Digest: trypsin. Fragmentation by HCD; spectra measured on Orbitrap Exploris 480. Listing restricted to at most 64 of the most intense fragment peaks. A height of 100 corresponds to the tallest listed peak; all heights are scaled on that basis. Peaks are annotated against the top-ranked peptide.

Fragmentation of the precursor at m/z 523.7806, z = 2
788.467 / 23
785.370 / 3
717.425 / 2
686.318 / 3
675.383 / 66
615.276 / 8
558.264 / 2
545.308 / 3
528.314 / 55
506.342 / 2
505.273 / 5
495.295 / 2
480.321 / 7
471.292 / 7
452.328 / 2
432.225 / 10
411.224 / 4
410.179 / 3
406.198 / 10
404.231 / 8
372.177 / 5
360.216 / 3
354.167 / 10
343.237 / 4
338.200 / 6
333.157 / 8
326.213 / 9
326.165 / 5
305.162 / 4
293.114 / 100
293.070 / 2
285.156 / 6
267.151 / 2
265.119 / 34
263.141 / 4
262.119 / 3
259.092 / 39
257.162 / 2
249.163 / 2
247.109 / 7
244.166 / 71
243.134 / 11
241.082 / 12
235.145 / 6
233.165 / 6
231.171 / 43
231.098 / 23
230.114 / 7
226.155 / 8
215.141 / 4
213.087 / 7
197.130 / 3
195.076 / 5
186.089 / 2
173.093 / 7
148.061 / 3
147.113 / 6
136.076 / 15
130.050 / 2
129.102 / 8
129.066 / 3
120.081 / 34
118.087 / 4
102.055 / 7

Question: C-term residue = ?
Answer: Lysine, i.e. K.

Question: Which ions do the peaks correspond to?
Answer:
m/z 147.113: y1 +K
m/z 244.166: y2 +P
m/z 343.237: y3 +V
m/z 471.292: y5 +GA
m/z 528.314: y6 +G
m/z 675.383: y7 +F
m/z 788.467: y8 +I
m/z 259.092: b2 +EE
m/z 372.177: b3 +I
m/z 129.102: y1-H2O
m/z 226.155: y2-H2O
m/z 241.082: b2-H2O
m/z 354.167: b3-H2O
m/z 615.276: b6-H2O
m/z 686.318: b7-H2O
m/z 102.055: a1
m/z 231.098: a2
m/z 129.066: int(GA)
m/z 186.089: int(GGA)
m/z 197.130: int(VP)
m/z 215.141: int(EI-CO)
m/z 243.134: int(EI)
m/z 262.119: int(FGG)
m/z 285.156: int(GGAV)
m/z 333.157: int(FGGA)
m/z 120.081: Imm-F

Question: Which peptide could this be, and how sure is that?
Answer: EEIFGGAVPK
Conf.: very strong, 99%
Also possible: none

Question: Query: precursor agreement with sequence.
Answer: The expected m/z is 523.7795, making the error +2.1 ppm.

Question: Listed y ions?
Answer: y1, y2, y3, y5, y6, y7 and y8.

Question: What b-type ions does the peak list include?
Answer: b2 and b3.

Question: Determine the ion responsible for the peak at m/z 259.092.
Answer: m/z 259.092 is assigned as b2, that is, the first 2 residues (EE), charge 1+.